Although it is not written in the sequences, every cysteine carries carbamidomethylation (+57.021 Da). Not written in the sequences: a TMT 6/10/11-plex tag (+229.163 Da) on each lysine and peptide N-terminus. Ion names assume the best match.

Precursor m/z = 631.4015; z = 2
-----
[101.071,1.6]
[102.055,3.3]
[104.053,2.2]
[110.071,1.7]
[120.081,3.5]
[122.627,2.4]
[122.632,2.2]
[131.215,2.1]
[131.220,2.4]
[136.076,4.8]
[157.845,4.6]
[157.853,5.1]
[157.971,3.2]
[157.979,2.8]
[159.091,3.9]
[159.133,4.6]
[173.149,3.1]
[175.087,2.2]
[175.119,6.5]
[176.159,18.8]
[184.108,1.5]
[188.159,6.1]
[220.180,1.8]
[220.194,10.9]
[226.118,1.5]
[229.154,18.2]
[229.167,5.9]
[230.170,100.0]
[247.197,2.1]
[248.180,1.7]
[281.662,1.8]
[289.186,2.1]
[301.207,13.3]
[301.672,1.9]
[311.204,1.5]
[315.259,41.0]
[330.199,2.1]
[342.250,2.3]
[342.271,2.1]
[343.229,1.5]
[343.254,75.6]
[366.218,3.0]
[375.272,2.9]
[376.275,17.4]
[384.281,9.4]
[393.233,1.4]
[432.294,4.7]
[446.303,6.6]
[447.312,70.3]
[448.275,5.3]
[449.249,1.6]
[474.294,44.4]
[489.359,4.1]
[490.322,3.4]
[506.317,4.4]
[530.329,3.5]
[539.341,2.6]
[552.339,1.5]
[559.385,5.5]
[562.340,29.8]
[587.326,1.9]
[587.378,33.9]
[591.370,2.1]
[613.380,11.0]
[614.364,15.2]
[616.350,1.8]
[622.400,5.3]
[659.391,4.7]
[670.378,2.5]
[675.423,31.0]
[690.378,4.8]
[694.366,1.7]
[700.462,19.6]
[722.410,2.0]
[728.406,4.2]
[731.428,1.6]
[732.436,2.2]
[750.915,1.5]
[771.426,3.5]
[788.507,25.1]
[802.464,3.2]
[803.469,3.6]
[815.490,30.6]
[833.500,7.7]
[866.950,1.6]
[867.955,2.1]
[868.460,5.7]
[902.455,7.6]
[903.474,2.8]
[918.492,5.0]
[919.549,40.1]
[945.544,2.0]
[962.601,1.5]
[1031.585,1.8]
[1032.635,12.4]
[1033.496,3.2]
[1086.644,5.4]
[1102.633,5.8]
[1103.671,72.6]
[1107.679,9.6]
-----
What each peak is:
m/z 447.312: y2
m/z 562.340: y3
m/z 675.423: y4
m/z 788.507: y5
m/z 919.549: y6
m/z 343.254: b1
m/z 474.294: b2
m/z 587.378: b3
m/z 700.462: b4
m/z 815.490: b5
m/z 315.259: a1
m/z 446.303: a2
m/z 559.385: a3
m/z 622.400: parent-H2O^2
m/z 104.053: Imm-M
m/z 230.170: whole tag
Top hit: IMLLDKA
ID confidence: very likely, 95%
Modifications: only the fixed ones
Theoretical neutral mass: 1260.7881 Da
Share of listed intensity explained: 56%
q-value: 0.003
From protein: Adenylyl-sulfate reductase subunit alpha (DQK91_00230, A0A6P1ZPA3)
Protein positions: 56-62
Cleavage: one end was not made by the enzyme
Stretches of unproven order: K6-A7

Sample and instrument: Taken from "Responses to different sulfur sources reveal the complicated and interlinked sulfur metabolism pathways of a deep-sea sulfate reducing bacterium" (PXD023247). Organism: Oceanidesulfovibrio marinus. Experimental condition: run type: fraction series; strain: CS1; material: cells. Proteolysis was carried out with trypsin. Acquisition details: instrument Q Exactive Plus, fragmentation HCD.